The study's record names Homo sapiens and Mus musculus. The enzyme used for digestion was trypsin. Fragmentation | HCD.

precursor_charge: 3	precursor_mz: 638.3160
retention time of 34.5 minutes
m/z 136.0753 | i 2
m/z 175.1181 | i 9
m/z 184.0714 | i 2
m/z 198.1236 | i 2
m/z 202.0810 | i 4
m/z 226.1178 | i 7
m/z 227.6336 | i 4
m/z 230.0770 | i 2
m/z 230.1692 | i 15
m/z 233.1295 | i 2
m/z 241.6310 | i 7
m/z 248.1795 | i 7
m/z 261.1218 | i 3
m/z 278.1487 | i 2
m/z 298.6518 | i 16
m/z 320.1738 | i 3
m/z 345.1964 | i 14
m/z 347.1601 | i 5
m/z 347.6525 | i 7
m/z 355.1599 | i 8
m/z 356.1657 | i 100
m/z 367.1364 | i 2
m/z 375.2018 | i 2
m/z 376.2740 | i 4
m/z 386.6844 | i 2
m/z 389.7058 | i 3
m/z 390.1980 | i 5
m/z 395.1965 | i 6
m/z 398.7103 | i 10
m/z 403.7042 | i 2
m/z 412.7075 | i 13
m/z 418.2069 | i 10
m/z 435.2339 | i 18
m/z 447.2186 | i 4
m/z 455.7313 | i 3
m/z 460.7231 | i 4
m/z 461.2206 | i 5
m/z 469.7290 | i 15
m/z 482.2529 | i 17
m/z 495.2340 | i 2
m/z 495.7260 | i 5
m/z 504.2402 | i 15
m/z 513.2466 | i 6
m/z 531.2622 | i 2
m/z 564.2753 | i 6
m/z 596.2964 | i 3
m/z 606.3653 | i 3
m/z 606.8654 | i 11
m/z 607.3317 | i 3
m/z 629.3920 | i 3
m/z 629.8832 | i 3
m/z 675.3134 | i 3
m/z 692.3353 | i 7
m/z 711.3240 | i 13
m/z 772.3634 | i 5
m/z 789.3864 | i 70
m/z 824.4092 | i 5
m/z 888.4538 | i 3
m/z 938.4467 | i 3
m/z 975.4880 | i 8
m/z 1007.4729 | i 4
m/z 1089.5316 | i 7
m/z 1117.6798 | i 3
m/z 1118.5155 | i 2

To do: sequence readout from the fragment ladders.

Since the precursor at m/z 638.3160 has charge 3+, its neutral mass is 1911.926 Da.

y-ion ladder, read starting at the C-terminus, from H2O plus a proton (19.018):
y1 175.1181: +156.1003 = R
y3 435.2339: +260.1158 = a mass that would fit L/I + M(+15.99), or P + Y
y4 564.2753: +129.0414 = E
y5 692.3353: +128.0600 = Q
y6 789.3864: +97.0511 = P
y7 888.4538: +99.0674 = V
y8 975.4880: +87.0342 = S
y9 1089.5316: +114.0436 = N
Remainder from the last y ion to MH+: 823.40 = residues not identified by this step

b ladder, read from the N-terminal end, beginning with a proton (1.007):
b1 345.1964: +344.1891 = tentatively D, after taking off the terminal +229.16
b2 482.2529: +137.0565 = H
b3 596.2964: +114.0435 = N
b4 711.3240: +115.0276 = D
b5 824.4092: +113.0852 = L/I
b6 938.4467: +114.0375 = N

Combined: [gap 344.1891]HNDLNSVPQE[gap 260.1158]R. These steps give only the mass of each gap. Any L could be I.

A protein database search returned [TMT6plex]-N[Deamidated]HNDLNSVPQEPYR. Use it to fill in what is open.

344.1891: [TMT6plex]-N[Deamidated], 344.190 by calculation
260.1158: PY, 260.116 by calculation
The peptide's calculated mass is 1911.928 Da.

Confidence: firm, 99%
Matched peaks: 136.08 = imm Y, 175.12 = y1, 184.07 = int. NS-18, 198.12 = int. PQ-28, 202.08 = int. NS, 226.12 = int. PQ, 230.08 = int. ND, 230.17 = tag ion, 233.13 = int. PY-28, 241.63 = b2^2, 261.12 = int. PY, 298.65 = b3^2, 345.20 = b1, 347.16 = b4-18^2, 347.65 = b4-17^2, 355.16 = int. PQE, 356.17 = b4^2, 367.14 = int. HND, 386.68 = y6-17^2, 395.20 = y6^2, 403.70 = b5-18^2, 412.71 = b5^2, 418.21 = y3-17, 435.23 = y3, 460.72 = b6-18^2, 461.22 = b6-17^2, 469.73 = b6^2, 482.25 = b2, 504.24 = b7-18^2, 513.25 = b7^2, 564.28 = y4, 596.30 = b3, 675.31 = y5-17, 692.34 = y5, 711.32 = b4, 772.36 = y6-17, 789.39 = y6, 824.41 = b5, 888.45 = y7, 938.45 = b6, 975.49 = y8, 1007.47 = b7-18, 1089.53 = y9